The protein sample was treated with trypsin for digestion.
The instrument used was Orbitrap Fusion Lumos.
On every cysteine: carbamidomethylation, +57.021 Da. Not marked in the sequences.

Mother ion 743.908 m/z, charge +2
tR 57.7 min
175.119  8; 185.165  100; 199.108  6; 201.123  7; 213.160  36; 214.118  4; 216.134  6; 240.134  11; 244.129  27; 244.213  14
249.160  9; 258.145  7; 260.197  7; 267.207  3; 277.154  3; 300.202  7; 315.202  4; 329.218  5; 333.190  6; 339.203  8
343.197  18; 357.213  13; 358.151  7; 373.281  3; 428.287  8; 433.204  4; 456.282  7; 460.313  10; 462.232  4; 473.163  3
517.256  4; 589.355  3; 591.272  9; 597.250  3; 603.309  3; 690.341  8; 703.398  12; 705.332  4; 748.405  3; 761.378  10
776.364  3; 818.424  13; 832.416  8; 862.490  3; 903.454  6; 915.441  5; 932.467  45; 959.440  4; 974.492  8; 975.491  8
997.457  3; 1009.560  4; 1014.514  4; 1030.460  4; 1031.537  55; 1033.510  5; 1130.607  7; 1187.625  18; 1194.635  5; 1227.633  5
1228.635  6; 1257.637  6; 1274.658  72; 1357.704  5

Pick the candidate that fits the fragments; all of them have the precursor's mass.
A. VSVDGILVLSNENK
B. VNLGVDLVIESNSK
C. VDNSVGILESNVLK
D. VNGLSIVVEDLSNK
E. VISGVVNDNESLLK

Answer: E
The matched b and y ions number 1 for A, 1 for B, 3 for C, 2 for D and 15 for E.

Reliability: confident, 99%
Ions assigned:
260.197: y2
373.281: y3
460.313: y4
589.355: y5
703.398: y6
818.424: y7
932.467: y8
1031.537: y9
1130.607: y10
1187.625: y11
1274.658: y12
213.160: b2
357.213: b4
456.282: b5
1227.633: b12
915.441: y8-NH3
1014.514: y9-NH3
1257.637: y12-NH3
339.203: b4-H2O
185.165: a2
329.218: a4
428.287: a5
201.123: internal-IS
214.118: internal-VN
240.134: internal-ISG-H2O
244.129: internal-SGV
258.145: internal-ISG
343.197: internal-SGVV
473.163: internal-NDNE
1228.635: b12 isotope